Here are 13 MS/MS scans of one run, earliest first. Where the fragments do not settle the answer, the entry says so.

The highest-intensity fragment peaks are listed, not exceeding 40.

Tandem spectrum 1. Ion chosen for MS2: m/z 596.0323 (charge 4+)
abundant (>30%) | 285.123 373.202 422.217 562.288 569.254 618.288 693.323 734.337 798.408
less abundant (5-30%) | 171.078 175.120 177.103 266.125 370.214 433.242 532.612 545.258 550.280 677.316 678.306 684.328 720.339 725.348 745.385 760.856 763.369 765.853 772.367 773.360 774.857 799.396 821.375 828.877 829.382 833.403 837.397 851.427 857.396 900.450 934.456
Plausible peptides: unassigned

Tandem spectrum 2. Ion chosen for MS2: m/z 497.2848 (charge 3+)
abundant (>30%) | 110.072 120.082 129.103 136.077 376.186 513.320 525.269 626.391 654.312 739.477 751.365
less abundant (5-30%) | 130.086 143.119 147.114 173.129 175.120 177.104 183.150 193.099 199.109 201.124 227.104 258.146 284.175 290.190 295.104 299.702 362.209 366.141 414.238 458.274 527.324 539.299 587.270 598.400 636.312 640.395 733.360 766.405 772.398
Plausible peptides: unassigned

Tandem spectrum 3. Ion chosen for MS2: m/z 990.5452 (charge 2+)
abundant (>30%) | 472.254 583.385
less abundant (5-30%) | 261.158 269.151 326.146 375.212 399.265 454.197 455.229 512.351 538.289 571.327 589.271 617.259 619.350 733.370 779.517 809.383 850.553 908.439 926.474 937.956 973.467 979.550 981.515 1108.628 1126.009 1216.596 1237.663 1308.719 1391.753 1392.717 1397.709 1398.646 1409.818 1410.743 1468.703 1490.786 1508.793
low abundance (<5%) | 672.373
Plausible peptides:
- E(me)K(me)LIAPVAEEEATVPNNK - strong, 85%
- K(me)E(me)LIAPVAEEEATVPNNK - very weak, 5%
The peaks leave doubt about the order of one residue pair.
Mass error: +9.3 ppm; Bonds covered: 11 of 17; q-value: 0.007
Marked peaks for the first candidate: y2 261.158; b2-NH3 269.151; internal PNN 326.146; b3 399.265; y4-NH3 455.229; y4 472.254; b4 512.351; y5 571.327; b5 583.385; b11(2+) 619.350; y6 672.373; b7 779.517; b8 850.553; parent-H2O(2+) 981.515; b10 1108.628; b11 1237.663; b12 1308.719; b13-H2O 1391.753; b13-NH3 1392.717; y13 1397.709; y14 1468.703; b14-H2O 1490.786; b14 1508.793

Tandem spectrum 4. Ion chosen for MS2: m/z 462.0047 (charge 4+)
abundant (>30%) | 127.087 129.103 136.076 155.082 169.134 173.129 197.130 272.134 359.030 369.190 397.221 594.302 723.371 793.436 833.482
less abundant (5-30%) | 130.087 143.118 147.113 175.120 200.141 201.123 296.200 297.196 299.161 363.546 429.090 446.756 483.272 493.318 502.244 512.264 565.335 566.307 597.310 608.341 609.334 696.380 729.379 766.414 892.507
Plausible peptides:
- RDPPQYPVVPVH(cam)LDR - moderate, 70%
Marked peaks: imm. Y 136.076; internal PV-CO 169.134; y1 175.120; internal PV 197.130; b2 272.134; internal PVV 296.200; y4(2+) 299.161; y9(3+) 363.546; b3 369.190; y6(2+) 397.221; y7(2+) 446.756; b10-H2O(2+) 566.307; b5 594.302; y4 597.310; y5 696.380; y6 793.436; y7 892.507

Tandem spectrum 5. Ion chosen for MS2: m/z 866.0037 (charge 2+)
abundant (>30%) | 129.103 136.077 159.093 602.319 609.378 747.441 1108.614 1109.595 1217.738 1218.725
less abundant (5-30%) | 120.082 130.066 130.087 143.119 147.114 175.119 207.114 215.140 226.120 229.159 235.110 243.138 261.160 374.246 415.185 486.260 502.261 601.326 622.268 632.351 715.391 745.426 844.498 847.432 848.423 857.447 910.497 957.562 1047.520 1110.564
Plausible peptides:
- IEDGVPQH(cam)LVLVLGGK - very weak, 35%
Marked peaks: y1-H2O 129.103; y1-NH3 130.087; y1 147.114; a2 215.140; b2 243.138; y3 261.160; y4 374.246; b4 415.185; y11(2+) 609.378; y11 1217.738

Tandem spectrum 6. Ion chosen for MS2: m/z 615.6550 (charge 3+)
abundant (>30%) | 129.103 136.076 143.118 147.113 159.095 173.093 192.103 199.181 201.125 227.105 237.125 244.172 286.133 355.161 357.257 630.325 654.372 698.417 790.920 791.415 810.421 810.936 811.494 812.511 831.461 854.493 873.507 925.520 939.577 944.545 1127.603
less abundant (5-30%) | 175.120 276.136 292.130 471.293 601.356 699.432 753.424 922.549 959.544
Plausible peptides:
- YTPEQVAMATVTALH(cam)R - very weak, 35%
Marked peaks: imm. Y 136.076; y1 175.120; a2 237.125; internal PEQ 355.161; y5 654.372; y6 753.424; y14(2+) 790.920; y14(2+) M+1 791.415; y7 854.493; y8 925.520; y10 1127.603

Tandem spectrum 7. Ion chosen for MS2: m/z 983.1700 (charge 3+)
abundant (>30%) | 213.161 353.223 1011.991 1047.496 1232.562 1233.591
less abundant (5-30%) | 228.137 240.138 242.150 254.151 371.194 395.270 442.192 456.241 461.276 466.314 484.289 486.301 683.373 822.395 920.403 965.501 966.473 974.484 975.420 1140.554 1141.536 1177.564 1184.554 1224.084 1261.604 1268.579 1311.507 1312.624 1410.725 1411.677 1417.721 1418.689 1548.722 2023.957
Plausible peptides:
- VIISAPSADAPMFVMGVNHEK(me)YDNSLK - very weak, 20%
- VIISAPSADAPMFVMGVNHE(me)KYDNSLK - very weak, 10%
- VIISAPSADAPMFVMGVNHEKYD(me)NSLK - very weak, 5%
The doubt is over which residue is modified.
Marked peaks for the first candidate: b2 213.161; b4-H2O 395.270; internal PSADA 442.192; y4 461.276; y17(2+) 1011.991; y18(2+) 1047.496; y20(2+) 1140.554; y22-NH3(2+) 1224.084; y22(2+) 1232.562; y10 1261.604; y12 1417.721; y13 1548.722

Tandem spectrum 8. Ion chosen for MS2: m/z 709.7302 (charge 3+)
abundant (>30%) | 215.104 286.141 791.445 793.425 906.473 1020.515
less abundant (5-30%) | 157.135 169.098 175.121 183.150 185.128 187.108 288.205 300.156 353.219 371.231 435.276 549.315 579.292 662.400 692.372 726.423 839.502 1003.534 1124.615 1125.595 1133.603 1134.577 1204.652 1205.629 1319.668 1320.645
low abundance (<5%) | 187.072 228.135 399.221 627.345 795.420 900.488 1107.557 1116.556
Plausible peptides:
- AE(me)NGKLVINGNPITIFQER - moderate, 80%
- AENGK(me)LVINGNPITIFQER - very weak, 5%
The doubt is over which residue is modified.
Marked peaks for the first candidate: y1 175.121; a2 187.108; b2 215.104; y4 579.292; b6 627.345; y5 692.372; b7 726.423; y6 793.425; b8 839.502; b11 1124.615; b12-NH3 1204.652

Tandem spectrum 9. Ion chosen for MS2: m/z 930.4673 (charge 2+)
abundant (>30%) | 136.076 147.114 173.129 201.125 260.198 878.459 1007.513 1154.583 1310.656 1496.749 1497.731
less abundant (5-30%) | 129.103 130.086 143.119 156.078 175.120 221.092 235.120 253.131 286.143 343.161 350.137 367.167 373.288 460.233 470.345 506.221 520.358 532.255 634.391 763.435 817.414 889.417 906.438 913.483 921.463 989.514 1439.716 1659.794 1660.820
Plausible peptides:
- SIYGEK(fo)FEDENFILK - strong, 90%
Mass error: +11.4 ppm; Bonds covered: 13 of 14; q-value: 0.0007
Marked peaks: y1-H2O 129.103; y1-NH3 130.086; imm. Y 136.076; y1 147.114; a2 173.129; b2 201.125; internal YG 221.092; y2 260.198; internal EK(fo) 286.143; internal GEK(fo) 343.161; internal YGE 350.137; y3 373.288; y4 520.358; y5 634.391; y6 763.435; y7 878.459; parent-H2O(2+) 921.463; y8-H2O 989.514; y8 1007.513; y9 1154.583; y10 1310.656; y11 1439.716; y12 1496.749; y13 1659.794

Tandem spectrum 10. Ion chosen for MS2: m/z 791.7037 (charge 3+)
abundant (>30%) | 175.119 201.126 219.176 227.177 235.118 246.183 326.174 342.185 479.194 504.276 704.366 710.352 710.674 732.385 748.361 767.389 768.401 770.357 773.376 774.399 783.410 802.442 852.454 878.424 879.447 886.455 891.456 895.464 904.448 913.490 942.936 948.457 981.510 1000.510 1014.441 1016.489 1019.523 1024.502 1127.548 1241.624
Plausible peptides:
- (fo)-TDPHLC(cam)DFLETHFLDEEVK - weak, 40%
Marked peaks: y2 246.183; b4 479.194; y4 504.276; y6 732.385; y7 879.447; y8 1016.489

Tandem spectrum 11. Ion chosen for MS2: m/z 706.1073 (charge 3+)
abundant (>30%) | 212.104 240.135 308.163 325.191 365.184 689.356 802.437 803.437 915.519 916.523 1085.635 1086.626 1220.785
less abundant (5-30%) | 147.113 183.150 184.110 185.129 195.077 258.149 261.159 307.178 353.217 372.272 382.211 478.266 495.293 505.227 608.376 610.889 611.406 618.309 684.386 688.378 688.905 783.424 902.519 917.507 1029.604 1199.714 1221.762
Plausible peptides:
- (cam)-VTIAQGGVLPNIQAVLLPKK - very weak, 35%
Marked peaks: y1 147.113; b2-H2O 240.135; b2 258.149; b3-H2O 353.217; y11(2+) 610.889; b8 783.424; y11 1220.785

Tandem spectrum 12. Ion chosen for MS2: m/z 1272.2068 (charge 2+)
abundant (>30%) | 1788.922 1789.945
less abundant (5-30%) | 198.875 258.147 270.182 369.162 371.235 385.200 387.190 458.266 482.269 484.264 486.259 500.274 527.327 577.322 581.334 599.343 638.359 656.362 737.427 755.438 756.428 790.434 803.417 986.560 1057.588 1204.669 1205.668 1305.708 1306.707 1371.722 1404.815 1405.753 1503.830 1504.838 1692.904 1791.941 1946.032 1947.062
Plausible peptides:
- VETGVLK(fo)PGMVVTFAPVNVTTEVK - weak, 40%
Marked peaks: internal TGV 258.147; internal GVL 270.182; b4 387.190; y4-H2O 458.266; internal PGMVV 484.264; b5 486.259; y5 577.322; b6-H2O 581.334; b6 599.343; b7-H2O 737.427; b7 755.438; y7 790.434; y9 986.560; y10 1057.588; y11 1204.669; y11 M+1 1205.668; y12 1305.708; y12 M+1 1306.707; y14 1503.830; y14 M+1 1504.838

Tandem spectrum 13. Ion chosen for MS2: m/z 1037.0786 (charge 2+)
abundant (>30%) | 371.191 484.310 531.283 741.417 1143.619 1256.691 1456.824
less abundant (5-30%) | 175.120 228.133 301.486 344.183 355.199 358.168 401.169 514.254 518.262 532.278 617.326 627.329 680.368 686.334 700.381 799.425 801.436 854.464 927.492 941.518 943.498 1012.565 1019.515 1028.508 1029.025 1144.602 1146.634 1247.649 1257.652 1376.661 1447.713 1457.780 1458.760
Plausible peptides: no confident match

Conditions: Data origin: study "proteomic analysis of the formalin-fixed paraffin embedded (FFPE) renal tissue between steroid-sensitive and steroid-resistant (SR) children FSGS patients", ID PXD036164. The analysed material came from Homo sapiens. Conditions of this sample: material: kidney biopsy, formalin-fixed paraffin-embedded; clinical group: focal segmental glomerulosclerosis (children). Enzyme used for proteolysis: trypsin. The measurements used Q Exactive HF as the mass spectrometer and HCD for fragmentation.